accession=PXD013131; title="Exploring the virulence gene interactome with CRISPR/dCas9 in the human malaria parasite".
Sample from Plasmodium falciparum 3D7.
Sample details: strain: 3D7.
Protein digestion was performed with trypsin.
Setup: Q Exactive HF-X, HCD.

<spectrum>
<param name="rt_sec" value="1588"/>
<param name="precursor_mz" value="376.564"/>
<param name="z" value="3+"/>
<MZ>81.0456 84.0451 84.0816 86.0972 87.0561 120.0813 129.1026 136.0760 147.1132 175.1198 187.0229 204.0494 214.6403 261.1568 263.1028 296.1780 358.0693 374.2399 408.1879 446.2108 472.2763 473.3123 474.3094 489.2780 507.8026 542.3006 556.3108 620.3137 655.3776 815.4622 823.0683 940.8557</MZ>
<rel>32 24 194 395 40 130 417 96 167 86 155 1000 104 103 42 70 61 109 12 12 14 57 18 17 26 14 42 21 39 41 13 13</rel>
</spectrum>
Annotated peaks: 147.1132 y1 | 261.1568 y2 | 374.2399 y3 | 473.3123 y4 | 815.4622 y7 | 472.2763 y8++ | 507.8026 y9++ | 556.3108 b5 | 655.3776 b6 | 129.1026 y1-H2O | 84.0451 immonium E-H2O | 84.0816 immonium K-NH3 | 86.0972 immonium L/I | 87.0561 immonium N
Top hit: LAKENVVLNK
Conf.: 99%
Molecular formula: C50H90N14O15
Calculated monoisotopic mass: 1126.6710 Da
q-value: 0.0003
Measured neutral mass: 1126.670 Da
Order taken from the database: E4-N5